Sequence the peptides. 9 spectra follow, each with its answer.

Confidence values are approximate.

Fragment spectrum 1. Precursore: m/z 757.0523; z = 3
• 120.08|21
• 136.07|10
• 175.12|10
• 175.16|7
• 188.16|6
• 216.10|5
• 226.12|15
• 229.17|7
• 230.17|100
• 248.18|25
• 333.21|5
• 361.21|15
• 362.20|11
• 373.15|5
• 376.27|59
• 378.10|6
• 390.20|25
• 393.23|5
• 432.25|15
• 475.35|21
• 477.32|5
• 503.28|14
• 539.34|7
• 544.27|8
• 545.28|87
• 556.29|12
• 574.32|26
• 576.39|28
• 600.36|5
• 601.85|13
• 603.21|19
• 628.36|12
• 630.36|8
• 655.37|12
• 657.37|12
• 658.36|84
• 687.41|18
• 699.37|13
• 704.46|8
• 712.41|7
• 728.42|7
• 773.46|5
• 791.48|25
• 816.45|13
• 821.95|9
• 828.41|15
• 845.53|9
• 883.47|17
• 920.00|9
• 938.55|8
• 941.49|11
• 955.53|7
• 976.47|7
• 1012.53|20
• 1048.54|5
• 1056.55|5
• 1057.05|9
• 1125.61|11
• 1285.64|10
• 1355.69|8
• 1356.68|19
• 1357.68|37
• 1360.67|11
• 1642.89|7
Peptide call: (+229.16)-AEDIPQM(+15.99)DDAFSQTVK(+229.16)
ID confidence: 99%
Mods: a TMT 6/10/11-plex tag on the N-terminus, oxidation on M7 and a TMT 6/10/11-plex tag on K16; Precursor error: +0.0 ppm; Explained intensity: 45%; Cleavages seen: 7 of 15; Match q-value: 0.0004; From protein: Myoferlin (MYOF, Q9NZM1); Protein positions: 367-382; Species: Homo sapiens; Residues whose order the peaks leave open: A1-D3, P5-Q6, M7-A10, S12-Q13, T14-V15
Fragment annotation:
| m/z | ion |
|---|---|
| 376.27 | y1 |
| 576.39 | y3 |
| 791.48 | y5 |
| 938.55 | y6 |
| 545.28 | b3 |
| 658.36 | b4 |
| 883.47 | b6 |
| 773.46 | y5-18 |
| 630.36 | a4 |
| 373.15 | internal PQM(+15.99) |
| 378.10 | internal M(+15.99)DD |
| 603.21 | internal PQM(+15.99)DD |
| 120.08 | imm F |
| 230.17 | tag ion |

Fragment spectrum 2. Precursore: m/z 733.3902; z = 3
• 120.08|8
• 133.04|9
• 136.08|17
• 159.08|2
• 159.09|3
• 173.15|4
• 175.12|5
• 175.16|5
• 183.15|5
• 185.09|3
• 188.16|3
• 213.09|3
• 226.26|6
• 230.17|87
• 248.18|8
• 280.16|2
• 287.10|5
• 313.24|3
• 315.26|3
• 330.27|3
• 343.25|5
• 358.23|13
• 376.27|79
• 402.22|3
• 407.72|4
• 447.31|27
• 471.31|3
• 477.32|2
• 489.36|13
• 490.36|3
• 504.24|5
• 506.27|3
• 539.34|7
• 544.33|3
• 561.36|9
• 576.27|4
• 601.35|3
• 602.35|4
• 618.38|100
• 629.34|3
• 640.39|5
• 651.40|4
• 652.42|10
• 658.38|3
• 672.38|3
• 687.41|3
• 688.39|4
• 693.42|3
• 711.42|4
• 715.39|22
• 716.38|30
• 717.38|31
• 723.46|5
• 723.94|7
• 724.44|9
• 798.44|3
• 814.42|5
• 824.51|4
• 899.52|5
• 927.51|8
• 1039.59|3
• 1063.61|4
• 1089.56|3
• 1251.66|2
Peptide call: (+229.16)-QPFDPIC(+57.02)TGETAYLK(+229.16)
ID confidence: 99%
Mods: a TMT 6/10/11-plex tag on the N-terminus, carbamidomethylation on C7 and a TMT 6/10/11-plex tag on K15; Precursor error: -0.3 ppm; Explained intensity: 45%; Cleavages seen: 10 of 14; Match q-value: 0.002; From protein: AP-5 complex subunit mu-1 (AP5M1, Q9H0R1); Protein positions: 417-431; Species: Homo sapiens; Residues whose order the peaks leave open: P2-F3, C7-E10
Fragment annotation:
| m/z | ion |
|---|---|
| 376.27 | y1 |
| 489.36 | y2 |
| 652.42 | y3 |
| 723.46 | y4 |
| 824.51 | y5 |
| 358.23 | b1 |
| 602.35 | b3 |
| 717.38 | b4 |
| 814.42 | b5 |
| 927.51 | b6 |
| 899.52 | a6 |
| 120.08 | imm F |
| 133.04 | imm C(cam) |
| 136.08 | imm Y |
| 230.17 | tag ion |

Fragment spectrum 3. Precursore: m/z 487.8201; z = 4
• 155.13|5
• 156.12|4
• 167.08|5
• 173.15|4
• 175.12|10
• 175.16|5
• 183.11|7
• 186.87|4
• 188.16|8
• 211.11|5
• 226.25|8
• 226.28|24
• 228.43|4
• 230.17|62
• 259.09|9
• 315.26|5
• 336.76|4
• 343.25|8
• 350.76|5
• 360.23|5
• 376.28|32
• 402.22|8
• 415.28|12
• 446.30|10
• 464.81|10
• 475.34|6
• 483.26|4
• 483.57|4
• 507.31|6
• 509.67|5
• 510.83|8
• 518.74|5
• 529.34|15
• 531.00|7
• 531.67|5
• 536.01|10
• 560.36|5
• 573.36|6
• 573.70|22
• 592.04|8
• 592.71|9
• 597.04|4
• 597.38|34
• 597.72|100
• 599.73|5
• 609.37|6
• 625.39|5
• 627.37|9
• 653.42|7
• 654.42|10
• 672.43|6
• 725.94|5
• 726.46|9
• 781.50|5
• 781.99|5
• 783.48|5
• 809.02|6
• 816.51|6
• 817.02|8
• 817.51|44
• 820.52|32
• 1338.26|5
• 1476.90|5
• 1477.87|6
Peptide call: (+229.16)-LK(+229.16)EVEASK(+229.16)K(+229.16)
ID confidence: 99%
Mods: a TMT 6/10/11-plex tag on the N-terminus, a TMT 6/10/11-plex tag on K2, a TMT 6/10/11-plex tag on K8 and a TMT 6/10/11-plex tag on K9; Precursor error: -1.4 ppm; Explained intensity: 26%; Cleavages seen: 6 of 8; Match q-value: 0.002; From protein: Protein kinase C and casein kinase substrate in neurons protein 3 (PACSIN3, Q9UKS6); Protein positions: 147-155; Species: Homo sapiens; Residues whose order the peaks leave open: A6-K8
Fragment annotation:
| m/z | ion |
|---|---|
| 376.28 | y1 |
| 446.30 | y4^2 |
| 510.83 | y5^2 |
| 560.36 | y6^2 |
| 536.01 | y8^3 |
| 343.25 | b1 |
| 350.76 | b2^2 |
| 415.28 | b3^2 |
| 464.81 | b4^2 |
| 529.34 | b5^2 |
| 315.26 | a1 |
| 483.57 | parent-17^4 |
| 230.17 | tag ion |

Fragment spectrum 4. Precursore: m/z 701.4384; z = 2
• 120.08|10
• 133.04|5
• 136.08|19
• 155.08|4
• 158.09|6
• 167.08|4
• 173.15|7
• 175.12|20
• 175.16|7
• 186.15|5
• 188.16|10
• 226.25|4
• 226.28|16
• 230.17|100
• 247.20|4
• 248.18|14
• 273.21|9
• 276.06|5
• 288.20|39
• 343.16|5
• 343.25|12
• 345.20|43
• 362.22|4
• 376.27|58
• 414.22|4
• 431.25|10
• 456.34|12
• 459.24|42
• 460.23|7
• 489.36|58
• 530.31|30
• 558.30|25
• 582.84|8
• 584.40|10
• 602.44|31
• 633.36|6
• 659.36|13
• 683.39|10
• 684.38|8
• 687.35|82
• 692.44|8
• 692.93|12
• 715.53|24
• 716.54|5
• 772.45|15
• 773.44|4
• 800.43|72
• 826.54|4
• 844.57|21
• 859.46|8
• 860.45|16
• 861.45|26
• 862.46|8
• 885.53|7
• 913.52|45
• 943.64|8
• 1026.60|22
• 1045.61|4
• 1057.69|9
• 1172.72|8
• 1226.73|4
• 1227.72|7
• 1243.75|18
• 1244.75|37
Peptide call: (+229.16)-DNVELILK(+229.16)
ID confidence: 99%
Mods: a TMT 6/10/11-plex tag on the N-terminus and a TMT 6/10/11-plex tag on K8; Precursor error: -1.6 ppm; Explained intensity: 62%; Cleavages seen: 7 of 7; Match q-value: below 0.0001; From protein: ARF GTPase-activating protein GIT2 (GIT2, Q14161); Protein positions: 367-374; Species: Homo sapiens; Residues whose order the peaks leave open: none
Fragment annotation:
| m/z | ion |
|---|---|
| 376.27 | y1 |
| 489.36 | y2 |
| 602.44 | y3 |
| 715.53 | y4 |
| 844.57 | y5 |
| 943.64 | y6 |
| 1057.69 | y7 |
| 345.20 | b1 |
| 459.24 | b2 |
| 558.30 | b3 |
| 687.35 | b4 |
| 800.43 | b5 |
| 913.52 | b6 |
| 1026.60 | b7 |
| 431.25 | a2 |
| 530.31 | a3 |
| 659.36 | a4 |
| 692.44 | parent-18^2 |
| 692.93 | parent-17^2 |
| 343.16 | internal NVE |
| 230.17 | tag ion |

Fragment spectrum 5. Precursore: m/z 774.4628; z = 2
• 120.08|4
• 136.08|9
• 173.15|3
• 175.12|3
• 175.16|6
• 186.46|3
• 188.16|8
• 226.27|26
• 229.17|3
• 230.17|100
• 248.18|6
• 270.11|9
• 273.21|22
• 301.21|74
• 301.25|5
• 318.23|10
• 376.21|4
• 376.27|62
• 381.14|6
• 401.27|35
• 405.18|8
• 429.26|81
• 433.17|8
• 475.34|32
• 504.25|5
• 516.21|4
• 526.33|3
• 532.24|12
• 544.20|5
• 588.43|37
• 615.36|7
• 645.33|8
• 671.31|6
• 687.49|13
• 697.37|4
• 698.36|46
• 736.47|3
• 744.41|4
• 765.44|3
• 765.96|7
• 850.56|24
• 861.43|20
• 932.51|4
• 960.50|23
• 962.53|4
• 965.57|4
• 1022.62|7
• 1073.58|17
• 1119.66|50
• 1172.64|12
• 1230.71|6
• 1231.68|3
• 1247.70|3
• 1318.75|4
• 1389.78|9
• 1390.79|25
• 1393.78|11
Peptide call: (+229.16)-AQPGDYVLVK(+229.16)
ID confidence: 99%
Mods: a TMT 6/10/11-plex tag on the N-terminus and a TMT 6/10/11-plex tag on K10; Precursor error: -0.9 ppm; Explained intensity: 80%; Cleavages seen: 9 of 9; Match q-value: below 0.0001; From protein: Mitochondrial tRNA methylthiotransferase CDK5RAP1 (CDK5RAP1, Q96SZ6); Protein positions: 566-575; Species: Homo sapiens; Residues whose order the peaks leave open: none
Fragment annotation:
| m/z | ion |
|---|---|
| 376.27 | y1 |
| 475.34 | y2 |
| 588.43 | y3 |
| 687.49 | y4 |
| 850.56 | y5 |
| 965.57 | y6 |
| 1022.62 | y7 |
| 1119.66 | y8 |
| 1247.70 | y9 |
| 301.21 | b1 |
| 429.26 | b2 |
| 698.36 | b5 |
| 861.43 | b6 |
| 960.50 | b7 |
| 1073.58 | b8 |
| 1172.64 | b9 |
| 1230.71 | y9-17 |
| 615.36 | y9-18^2 |
| 273.21 | a1 |
| 401.27 | a2 |
| 932.51 | a7 |
| 765.96 | parent-17^2 |
| 270.11 | internal PGD |
| 433.17 | internal PGDY |
| 532.24 | internal PGDYV |
| 645.33 | internal PGDYVL |
| 136.08 | imm Y |
| 230.17 | tag ion |

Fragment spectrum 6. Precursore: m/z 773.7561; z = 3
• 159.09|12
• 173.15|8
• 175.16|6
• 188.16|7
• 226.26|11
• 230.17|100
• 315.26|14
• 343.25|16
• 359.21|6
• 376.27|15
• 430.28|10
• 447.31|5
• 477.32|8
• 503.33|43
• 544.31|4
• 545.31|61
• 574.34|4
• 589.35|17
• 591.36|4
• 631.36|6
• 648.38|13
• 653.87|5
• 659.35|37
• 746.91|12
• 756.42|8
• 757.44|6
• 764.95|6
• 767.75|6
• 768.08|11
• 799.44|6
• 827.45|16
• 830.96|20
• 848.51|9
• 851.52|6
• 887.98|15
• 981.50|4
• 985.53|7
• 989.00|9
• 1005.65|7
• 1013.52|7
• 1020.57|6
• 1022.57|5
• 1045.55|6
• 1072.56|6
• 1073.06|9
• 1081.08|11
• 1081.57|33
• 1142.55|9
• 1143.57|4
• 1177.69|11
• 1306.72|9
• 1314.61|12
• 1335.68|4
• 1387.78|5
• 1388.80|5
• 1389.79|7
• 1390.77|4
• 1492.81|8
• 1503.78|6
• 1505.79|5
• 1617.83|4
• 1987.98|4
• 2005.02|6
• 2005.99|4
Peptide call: (+229.16)-LSDNPAWEGDK(+229.16)GNTK(+229.16)
ID confidence: 99%
Mods: a TMT 6/10/11-plex tag on the N-terminus, a TMT 6/10/11-plex tag on K11 and a TMT 6/10/11-plex tag on K15; Precursor error: -0.4 ppm; Explained intensity: 70%; Cleavages seen: 12 of 14; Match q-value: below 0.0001; From protein: Replication termination factor 2 (RTF2, Q9BY42); Protein positions: 93-107; Species: Homo sapiens; Residues whose order the peaks leave open: P5-A6, G9-D10
Fragment annotation:
| m/z | ion |
|---|---|
| 376.27 | y1 |
| 477.32 | y2 |
| 591.36 | y3 |
| 648.38 | y4 |
| 1005.65 | y5 |
| 503.33 | y5^2 |
| 1177.69 | y7 |
| 589.35 | y7^2 |
| 1306.72 | y8 |
| 653.87 | y8^2 |
| 1492.81 | y9 |
| 746.91 | y9^2 |
| 830.96 | y11^2 |
| 887.98 | y12^2 |
| 989.00 | y14^2 |
| 343.25 | b1 |
| 430.28 | b2 |
| 545.31 | b3 |
| 659.35 | b4 |
| 827.45 | b6 |
| 1013.52 | b7 |
| 1142.55 | b8 |
| 1314.61 | b10 |
| 574.34 | y3-17 |
| 631.36 | y4-17 |
| 315.26 | a1 |
| 985.53 | a7 |
| 767.75 | parent-18^3 |
| 768.08 | parent-17^3 |
| 159.09 | imm W |
| 230.17 | tag ion |

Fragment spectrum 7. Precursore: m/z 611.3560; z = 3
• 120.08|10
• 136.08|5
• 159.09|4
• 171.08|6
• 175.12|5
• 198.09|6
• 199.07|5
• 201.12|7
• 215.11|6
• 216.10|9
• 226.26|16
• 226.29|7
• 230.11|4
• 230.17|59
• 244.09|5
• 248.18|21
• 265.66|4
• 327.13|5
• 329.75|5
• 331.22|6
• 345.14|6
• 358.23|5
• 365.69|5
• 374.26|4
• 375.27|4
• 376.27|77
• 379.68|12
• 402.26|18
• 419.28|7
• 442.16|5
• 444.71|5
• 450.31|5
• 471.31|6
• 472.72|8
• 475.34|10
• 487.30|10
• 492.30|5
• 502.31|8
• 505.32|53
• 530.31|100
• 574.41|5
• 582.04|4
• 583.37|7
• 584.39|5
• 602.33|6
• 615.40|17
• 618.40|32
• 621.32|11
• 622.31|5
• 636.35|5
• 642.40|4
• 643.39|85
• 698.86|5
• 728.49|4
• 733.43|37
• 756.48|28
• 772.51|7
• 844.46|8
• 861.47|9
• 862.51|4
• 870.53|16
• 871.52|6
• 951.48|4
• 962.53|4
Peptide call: (+229.16)-TAQIINTQDLEK(+229.16)
ID confidence: 99%
Mods: a TMT 6/10/11-plex tag on the N-terminus and a TMT 6/10/11-plex tag on K12; Precursor error: +0.3 ppm; Explained intensity: 69%; Cleavages seen: 10 of 11; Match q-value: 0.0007; From protein: Centromere-associated protein E (CENPE, Q02224); Protein positions: 1262-1273; Species: Homo sapiens; Residues whose order the peaks leave open: T7-Q8
Fragment annotation:
| m/z | ion |
|---|---|
| 376.27 | y1 |
| 505.32 | y2 |
| 618.40 | y3 |
| 733.43 | y4 |
| 962.53 | y6 |
| 331.22 | b1 |
| 402.26 | b2 |
| 530.31 | b3 |
| 643.39 | b4 |
| 756.48 | b5 |
| 870.53 | b6 |
| 487.30 | y2-18 |
| 844.46 | y5-17 |
| 374.26 | a2 |
| 502.31 | a3 |
| 615.40 | a4 |
| 198.09 | internal NT-18 |
| 216.10 | internal NT |
| 230.11 | internal TQ |
| 244.09 | internal QD |
| 327.13 | internal TQD-18 |
| 345.14 | internal TQD |
| 230.17 | tag ion |

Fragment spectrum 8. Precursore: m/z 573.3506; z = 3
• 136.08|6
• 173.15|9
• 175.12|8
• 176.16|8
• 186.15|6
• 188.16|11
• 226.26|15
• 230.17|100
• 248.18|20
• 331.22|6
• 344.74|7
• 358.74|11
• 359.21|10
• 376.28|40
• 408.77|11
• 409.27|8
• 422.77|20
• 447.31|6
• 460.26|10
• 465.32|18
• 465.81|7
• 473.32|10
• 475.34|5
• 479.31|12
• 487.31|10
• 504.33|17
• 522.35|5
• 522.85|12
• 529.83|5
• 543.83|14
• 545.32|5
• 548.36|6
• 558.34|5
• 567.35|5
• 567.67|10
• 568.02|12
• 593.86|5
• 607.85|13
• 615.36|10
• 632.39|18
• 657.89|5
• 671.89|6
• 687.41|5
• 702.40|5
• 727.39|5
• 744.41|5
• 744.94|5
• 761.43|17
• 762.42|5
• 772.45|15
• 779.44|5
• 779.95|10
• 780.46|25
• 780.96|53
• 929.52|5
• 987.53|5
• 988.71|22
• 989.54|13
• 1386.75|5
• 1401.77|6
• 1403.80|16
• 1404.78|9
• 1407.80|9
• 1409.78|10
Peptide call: (+229.16)-EK(+229.16)QIEQQK(+229.16)
ID confidence: 99%
Mods: a TMT 6/10/11-plex tag on the N-terminus, a TMT 6/10/11-plex tag on K2 and a TMT 6/10/11-plex tag on K8; Precursor error: -2.5 ppm; Explained intensity: 41%; Cleavages seen: 7 of 7; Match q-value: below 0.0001; Residues whose order the peaks leave open: none
Fragment annotation:
| m/z | ion |
|---|---|
| 376.28 | y1 |
| 504.33 | y2 |
| 632.39 | y3 |
| 761.43 | y4 |
| 359.21 | b1 |
| 358.74 | b2^2 |
| 422.77 | b3^2 |
| 479.31 | b4^2 |
| 543.83 | b5^2 |
| 607.85 | b6^2 |
| 671.89 | b7^2 |
| 487.31 | y2-17 |
| 615.36 | y3-17 |
| 744.41 | y4-17 |
| 331.22 | a1 |
| 567.35 | parent-18^3 |
| 567.67 | parent-17^3 |
| 230.17 | tag ion |

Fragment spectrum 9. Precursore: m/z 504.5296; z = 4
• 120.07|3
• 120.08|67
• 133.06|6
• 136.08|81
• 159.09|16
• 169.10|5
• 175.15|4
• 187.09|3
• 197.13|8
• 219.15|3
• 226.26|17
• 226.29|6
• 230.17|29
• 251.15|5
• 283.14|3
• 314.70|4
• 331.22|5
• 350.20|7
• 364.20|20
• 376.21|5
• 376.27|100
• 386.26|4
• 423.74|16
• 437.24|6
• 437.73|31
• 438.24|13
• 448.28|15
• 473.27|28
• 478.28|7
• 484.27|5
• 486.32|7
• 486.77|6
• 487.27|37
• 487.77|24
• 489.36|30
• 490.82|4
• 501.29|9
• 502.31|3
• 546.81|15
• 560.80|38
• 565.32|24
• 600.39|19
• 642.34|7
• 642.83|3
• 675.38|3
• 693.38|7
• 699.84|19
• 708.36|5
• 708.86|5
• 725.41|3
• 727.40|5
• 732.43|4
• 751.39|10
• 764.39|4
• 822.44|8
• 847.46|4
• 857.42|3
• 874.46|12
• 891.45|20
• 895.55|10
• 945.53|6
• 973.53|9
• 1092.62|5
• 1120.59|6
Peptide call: (+229.16)-RDPEFVFYDQLK(+229.16)
ID confidence: 99%
Mods: a TMT 6/10/11-plex tag on the N-terminus and a TMT 6/10/11-plex tag on K12; Precursor error: -1.8 ppm; Explained intensity: 61%; Cleavages seen: 9 of 11; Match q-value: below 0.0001; From protein: BOS complex subunit NCLN (NCLN, Q969V3); Protein positions: 500-511; Species: Homo sapiens; Residues whose order the peaks leave open: R1-D2, P3-E4
Fragment annotation:
| m/z | ion |
|---|---|
| 376.27 | y1 |
| 489.36 | y2 |
| 732.43 | y4 |
| 501.29 | b2 |
| 251.15 | b2^2 |
| 727.40 | b4 |
| 364.20 | b4^2 |
| 874.46 | b5 |
| 437.73 | b5^2 |
| 973.53 | b6 |
| 487.27 | b6^2 |
| 1120.59 | b7 |
| 560.80 | b7^2 |
| 642.34 | b8^2 |
| 699.84 | b9^2 |
| 600.39 | y3-17 |
| 484.27 | b2-17 |
| 857.42 | b5-17 |
| 945.53 | a6 |
| 120.08 | imm F |
| 136.08 | imm Y |
| 230.17 | tag ion |

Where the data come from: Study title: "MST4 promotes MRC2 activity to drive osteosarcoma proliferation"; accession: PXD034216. Organism(s): Homo sapiens. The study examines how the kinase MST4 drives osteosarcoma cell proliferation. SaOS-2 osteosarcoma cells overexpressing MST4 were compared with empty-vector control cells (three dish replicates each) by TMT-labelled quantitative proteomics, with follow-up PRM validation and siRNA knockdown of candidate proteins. The sample: strain: SaOS-2; material: osteosarcoma cells; tmt mix: MST4 overexpression and empty vector control, three replicates each. Enzymatic digestion was performed using trypsin. Spectra were acquired by HCD fragmentation; the instrument was Orbitrap Fusion.